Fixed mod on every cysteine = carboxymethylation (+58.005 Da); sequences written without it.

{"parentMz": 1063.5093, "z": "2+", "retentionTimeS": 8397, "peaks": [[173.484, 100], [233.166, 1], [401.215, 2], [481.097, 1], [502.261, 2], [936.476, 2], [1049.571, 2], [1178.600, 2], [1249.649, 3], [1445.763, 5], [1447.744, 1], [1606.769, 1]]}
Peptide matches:
* LFGDSCPVAELSSFLTPER | 90%
Modifications: only the fixed ones
Precursor error: +0.1 ppm
Share of listed intensity explained: 16%
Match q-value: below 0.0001
Annotated peaks: 401.22 (y3), 502.26 (y4), 936.48 (y8), 1049.57 (y9), 1178.60 (y10), 1249.65 (y11), 1445.76 (y13), 1606.77 (y14), 233.17 (a2)

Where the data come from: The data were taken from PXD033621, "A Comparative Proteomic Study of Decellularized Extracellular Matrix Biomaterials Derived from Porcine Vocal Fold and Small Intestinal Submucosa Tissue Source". The sample was prepared from Sus scrofa. Experimental condition: material: vocal fold; treatment: decellularized. The proteins were cleaved with trypsin. Instrument = Orbitrap Fusion.